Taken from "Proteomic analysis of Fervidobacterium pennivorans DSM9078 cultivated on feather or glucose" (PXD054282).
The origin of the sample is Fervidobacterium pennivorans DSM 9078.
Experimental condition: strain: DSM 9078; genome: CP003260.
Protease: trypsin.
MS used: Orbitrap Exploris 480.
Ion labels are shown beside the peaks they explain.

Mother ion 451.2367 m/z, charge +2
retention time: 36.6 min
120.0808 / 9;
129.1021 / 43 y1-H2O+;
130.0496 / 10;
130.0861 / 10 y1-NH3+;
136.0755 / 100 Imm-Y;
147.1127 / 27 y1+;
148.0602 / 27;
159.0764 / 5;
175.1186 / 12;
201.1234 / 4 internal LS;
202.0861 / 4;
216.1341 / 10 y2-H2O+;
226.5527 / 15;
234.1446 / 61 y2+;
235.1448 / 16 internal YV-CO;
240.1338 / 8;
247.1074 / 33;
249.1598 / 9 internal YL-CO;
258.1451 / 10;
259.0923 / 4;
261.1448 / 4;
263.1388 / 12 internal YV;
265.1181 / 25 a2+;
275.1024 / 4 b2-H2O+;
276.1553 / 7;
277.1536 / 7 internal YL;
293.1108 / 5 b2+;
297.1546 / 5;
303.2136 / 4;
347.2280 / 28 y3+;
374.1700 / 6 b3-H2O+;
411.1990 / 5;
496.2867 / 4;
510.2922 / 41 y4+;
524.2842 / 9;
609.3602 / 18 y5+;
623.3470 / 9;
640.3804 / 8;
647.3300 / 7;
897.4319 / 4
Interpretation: EYVYLSK
Estimated probability: 99%
PTMs: none | Theoretical neutral mass: 900.4593 Da | Error: -0.5 ppm | Intensity explained: 68% | Protein match: ABC-type dipeptide/oligopeptide/nickel transport system, permease component (Ferpe_0407, H9UAK4) | Position in protein: 168-174 | Observed mass: 900.459 Da